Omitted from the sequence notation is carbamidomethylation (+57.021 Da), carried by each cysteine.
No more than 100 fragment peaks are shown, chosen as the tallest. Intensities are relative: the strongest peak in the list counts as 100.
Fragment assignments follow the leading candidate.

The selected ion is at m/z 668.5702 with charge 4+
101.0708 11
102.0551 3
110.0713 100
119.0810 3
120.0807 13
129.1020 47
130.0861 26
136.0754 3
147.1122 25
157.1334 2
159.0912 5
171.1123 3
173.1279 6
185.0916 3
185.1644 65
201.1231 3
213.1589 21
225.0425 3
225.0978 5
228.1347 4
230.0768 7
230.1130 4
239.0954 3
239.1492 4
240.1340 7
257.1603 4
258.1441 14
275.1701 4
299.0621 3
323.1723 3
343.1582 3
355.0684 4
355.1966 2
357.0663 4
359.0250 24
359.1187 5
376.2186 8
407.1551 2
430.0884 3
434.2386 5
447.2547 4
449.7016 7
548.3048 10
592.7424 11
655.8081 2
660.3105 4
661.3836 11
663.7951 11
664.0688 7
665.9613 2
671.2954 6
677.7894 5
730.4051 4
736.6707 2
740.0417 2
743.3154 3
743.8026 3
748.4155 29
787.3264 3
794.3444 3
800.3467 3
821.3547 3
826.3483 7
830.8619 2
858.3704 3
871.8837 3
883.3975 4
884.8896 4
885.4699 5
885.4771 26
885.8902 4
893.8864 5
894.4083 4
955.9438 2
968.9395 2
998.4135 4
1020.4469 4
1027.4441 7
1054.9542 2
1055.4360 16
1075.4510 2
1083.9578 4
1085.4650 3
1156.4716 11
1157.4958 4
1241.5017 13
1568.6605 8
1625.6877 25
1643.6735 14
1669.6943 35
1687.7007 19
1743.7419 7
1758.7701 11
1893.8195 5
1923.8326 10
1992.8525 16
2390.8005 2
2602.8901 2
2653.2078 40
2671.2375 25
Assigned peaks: y(1) +K = 147.1122; y(2) +Q = 275.1701; y(3) +T = 376.2186; y(4) +A = 447.2547; y(5) +T = 548.3048; y(6) +I = 661.3836; y(7) +S = 748.4155; y(8) +H = 885.4771; b(2) +VI = 213.1589; b(9) = 1055.4360; b(11) +EG = 1241.5017; b(15) = 1687.7007; b(17) +VH = 1923.8326; y(1)-H2O = 129.1020; y(1)-NH3 = 130.0861; y(2)-H2O = 257.1603; y(2)-NH3 = 258.1441; y(7)-H2O = 730.4051; y(8)-H2O++ = 434.2386; b(14)-H2O = 1568.6605; b(15)-H2O = 1669.6943; b(18)-H2O = 1992.8525; a(2) = 185.1644; prec-H2O++++ = 664.0688; prec = 2671.2375; int GI = 171.1123; int TV-CO = 173.1279; int TV = 201.1231; int HS = 225.0978; int IN = 228.1347; int TQ = 230.1130; int D[Cation:Ca]EF = 430.0884; Imm-Q = 101.0708; Imm-E = 102.0551; Imm-H = 110.0713; Imm-F = 120.0807
Peptide matches:
#1 VINDEFGIEEGLMTTVHSITATQK with a calcium ion in place of two protons (+37.947 Da); the site is not settled	0.90
Observed mass: 2670.252 Da

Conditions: Protease: trypsin. The peptides were measured on Q Exactive. Where isotope peaks gave a fragment's charge, it was converted to its singly charged m/z.